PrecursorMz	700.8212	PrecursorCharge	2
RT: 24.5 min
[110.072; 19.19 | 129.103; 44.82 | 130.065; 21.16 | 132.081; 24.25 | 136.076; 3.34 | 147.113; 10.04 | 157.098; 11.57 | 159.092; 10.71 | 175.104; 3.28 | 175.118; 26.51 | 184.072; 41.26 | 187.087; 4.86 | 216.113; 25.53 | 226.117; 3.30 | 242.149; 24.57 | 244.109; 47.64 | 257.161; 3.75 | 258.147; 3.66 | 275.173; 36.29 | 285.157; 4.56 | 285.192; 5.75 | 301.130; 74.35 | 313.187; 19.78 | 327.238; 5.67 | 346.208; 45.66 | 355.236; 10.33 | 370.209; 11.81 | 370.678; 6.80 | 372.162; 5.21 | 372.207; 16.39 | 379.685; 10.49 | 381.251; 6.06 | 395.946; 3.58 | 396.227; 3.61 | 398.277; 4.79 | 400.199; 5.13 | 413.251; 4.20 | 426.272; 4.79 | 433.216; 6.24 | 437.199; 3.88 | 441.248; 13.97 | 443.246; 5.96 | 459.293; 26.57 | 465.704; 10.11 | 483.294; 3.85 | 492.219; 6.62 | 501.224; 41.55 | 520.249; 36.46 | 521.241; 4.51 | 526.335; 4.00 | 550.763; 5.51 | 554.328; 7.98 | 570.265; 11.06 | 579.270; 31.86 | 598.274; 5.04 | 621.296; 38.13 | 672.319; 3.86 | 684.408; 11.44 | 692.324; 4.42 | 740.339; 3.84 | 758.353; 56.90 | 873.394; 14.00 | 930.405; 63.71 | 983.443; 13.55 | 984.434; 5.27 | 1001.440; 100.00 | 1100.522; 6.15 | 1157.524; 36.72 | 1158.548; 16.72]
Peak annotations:
mz,ion
175.12,y1
433.22,y5
520.25,y6
621.30,y7
758.35,y8
379.69,y8^2
873.39,y9
437.20,y9^2
930.41,y10
465.70,y10^2
1001.44,y11
501.22,y11^2
1100.52,y12
550.76,y12^2
1157.52,y13
579.27,y13^2
672.32,y14^2
244.11,b2
301.13,b3
400.20,b4
740.34,y8-H2O
370.68,y8-H2O^2
983.44,y11-H2O
492.22,y11-H2O^2
570.27,y13-H2O^2
216.11,a2
129.10,int GV-CO
157.10,int GV
285.16,int GVAG
110.07,immonium H
159.09,immonium W
Interpretation: GWGVAGDHTSGGGSR - confident
PTMs: none
Elemental formula: C57H85N21O21
Calculated monoisotopic mass: 1399.6229 Da
Explained intensity: 64%
Bond coverage: 11 of 14
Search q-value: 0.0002
Taxon: Dreissena polymorpha

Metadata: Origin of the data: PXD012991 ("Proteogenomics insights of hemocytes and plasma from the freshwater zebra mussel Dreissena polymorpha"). The origin of the sample is Dreissena polymorpha. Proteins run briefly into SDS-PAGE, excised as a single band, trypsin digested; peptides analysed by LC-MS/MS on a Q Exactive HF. Digestion: trypsin.